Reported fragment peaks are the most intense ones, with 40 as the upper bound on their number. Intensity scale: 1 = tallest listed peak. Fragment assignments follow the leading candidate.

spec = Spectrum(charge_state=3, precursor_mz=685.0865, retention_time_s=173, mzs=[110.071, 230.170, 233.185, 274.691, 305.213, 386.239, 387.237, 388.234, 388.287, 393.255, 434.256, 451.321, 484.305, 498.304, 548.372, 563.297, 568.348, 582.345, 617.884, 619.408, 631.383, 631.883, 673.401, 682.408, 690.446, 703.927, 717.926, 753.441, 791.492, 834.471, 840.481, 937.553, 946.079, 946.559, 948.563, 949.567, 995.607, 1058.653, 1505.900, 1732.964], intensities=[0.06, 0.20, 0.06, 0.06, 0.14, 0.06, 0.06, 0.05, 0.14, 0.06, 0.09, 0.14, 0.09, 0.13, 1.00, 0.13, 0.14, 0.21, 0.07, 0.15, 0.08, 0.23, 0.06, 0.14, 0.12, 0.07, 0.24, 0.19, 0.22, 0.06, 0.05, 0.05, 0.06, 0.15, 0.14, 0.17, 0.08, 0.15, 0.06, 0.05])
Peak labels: 451.321 = y1+ +K[+304.2071] | 548.372 = y2+ +P | 274.691 = y2++ | 619.408 = y3+ +A | 690.446 = y4+ +A | 791.492 = y5+ +T | 1058.653 = y8+ +PAV | 434.256 = b1+ +[+304.2071]-E | 563.297 = b2+ +E | 995.607 = b3+ +K[+304.2071] | 498.304 = b3++ | 582.345 = b5++ +PA | 631.883 = b6++ +V | 682.408 = b7++ +T | 717.926 = b8++ +A | 1505.900 = b9+ +A | 753.441 = b9++ | 673.401 = b7-H2O++ | 305.213 = whole tag
Likeliest peptide: [+304.2071]-EEK[+304.2071]PAVTAAPK[+304.2071]
Probability correct: 0.99
Alternatives: none found
Modified residues: a TMTpro tag on the N-terminus, a TMTpro tag on K3 and a TMTpro tag on K11; Chemical formula: C74[13C]21H160N16[15N]6O26; Theoretical neutral mass: 2052.2401 Da; Matched intensity: 66%; Backbone bonds with an ion: 9 of 10; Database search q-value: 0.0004; Precursor neutral mass: 2052.238 Da; Order taken from the database: P4-A5

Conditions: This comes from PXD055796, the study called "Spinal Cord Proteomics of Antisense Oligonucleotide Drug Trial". The sample analysed here came from Homo sapiens. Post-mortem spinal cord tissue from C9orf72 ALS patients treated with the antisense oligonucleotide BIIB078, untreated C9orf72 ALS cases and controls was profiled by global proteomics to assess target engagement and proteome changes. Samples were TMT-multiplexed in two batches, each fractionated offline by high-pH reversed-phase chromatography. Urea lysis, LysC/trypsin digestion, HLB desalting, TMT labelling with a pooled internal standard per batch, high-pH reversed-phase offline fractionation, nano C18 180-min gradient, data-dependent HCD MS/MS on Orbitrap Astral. The digesting enzyme was trypsin. Acquired on Orbitrap Astral with HCD.